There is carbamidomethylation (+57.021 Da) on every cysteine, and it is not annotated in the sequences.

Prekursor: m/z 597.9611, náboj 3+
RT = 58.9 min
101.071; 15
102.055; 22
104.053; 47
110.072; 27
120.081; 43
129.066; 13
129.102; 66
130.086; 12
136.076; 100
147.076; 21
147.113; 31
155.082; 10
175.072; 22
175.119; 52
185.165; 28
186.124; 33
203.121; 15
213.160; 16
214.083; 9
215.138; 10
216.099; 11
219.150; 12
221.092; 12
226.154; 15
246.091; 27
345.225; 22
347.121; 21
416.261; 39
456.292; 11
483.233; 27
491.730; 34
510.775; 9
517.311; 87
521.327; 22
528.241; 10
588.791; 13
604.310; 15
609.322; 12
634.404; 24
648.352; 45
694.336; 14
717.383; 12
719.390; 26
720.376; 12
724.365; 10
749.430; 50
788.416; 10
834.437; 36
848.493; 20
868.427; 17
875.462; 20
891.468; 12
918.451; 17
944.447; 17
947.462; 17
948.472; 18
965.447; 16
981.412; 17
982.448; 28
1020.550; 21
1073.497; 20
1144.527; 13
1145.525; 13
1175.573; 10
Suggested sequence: YGNGPKPTEEAMTAAVR, confident, 99%
Molecular formula: C76H122N22O26S
Precursor error: -0.4 ppm
Matched intensity: 36%
Bond coverage: 9 of 16
Precursor neutral mass: 1790.861 Da
Order not shown by the fragments: Y1-G2, N3-K6, P7-E9, A15-V16
Fragment ions:
mz,ion
102.055,Imm-E
104.053,Imm-M
136.076,Imm-Y
175.119,y1
221.092,b2
345.225,y3
416.261,y4
517.311,y5
528.241,b10-18^2
648.352,y6
719.390,y7
720.376,y14-18^2
944.447,b9
1073.497,b10
1144.527,b11
1145.525,b11 13C
1175.573,y11

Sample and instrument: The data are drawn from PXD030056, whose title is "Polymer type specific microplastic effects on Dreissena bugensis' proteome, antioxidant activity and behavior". Source species: Dreissena rostriformis bugensis. Sample conditions: material: digestive gland. Enzymatic digestion was performed using trypsin. The instrument was Q Exactive HF-X.